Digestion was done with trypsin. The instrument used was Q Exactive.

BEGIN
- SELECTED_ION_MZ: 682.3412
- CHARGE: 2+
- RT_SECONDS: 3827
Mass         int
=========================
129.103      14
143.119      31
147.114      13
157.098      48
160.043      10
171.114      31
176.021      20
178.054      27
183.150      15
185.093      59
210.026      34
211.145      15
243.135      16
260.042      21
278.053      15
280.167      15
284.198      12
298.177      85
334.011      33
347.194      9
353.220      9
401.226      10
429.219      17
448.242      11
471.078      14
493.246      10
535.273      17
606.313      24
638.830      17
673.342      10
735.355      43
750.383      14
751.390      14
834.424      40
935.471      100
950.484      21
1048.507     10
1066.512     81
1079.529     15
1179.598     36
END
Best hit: SPLMTVEASTAEK (0.99)
Precursor mass error: -1.6 ppm; Share of listed intensity explained: 67%; Bonds covered: 11 of 12; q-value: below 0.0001; Precursor neutral mass: 1362.668 Da
Explained peaks: 129.103 (y1-18) | 147.114 (y1) | 157.098 (a2) | 183.150 (PL-28 internal) | 185.093 (b2) | 211.145 (PL internal) | 280.167 (b3-18) | 298.177 (b3) | 347.194 (y3) | 401.226 (a4) | 429.219 (b4) | 448.242 (y4) | 535.273 (y5) | 606.313 (y6) | 638.830 (y12(2+)) | 673.342 (parent-18(2+)) | 735.355 (y7) | 834.424 (y8) | 935.471 (y9) | 1048.507 (y10-18) | 1066.512 (y10) | 1179.598 (y11)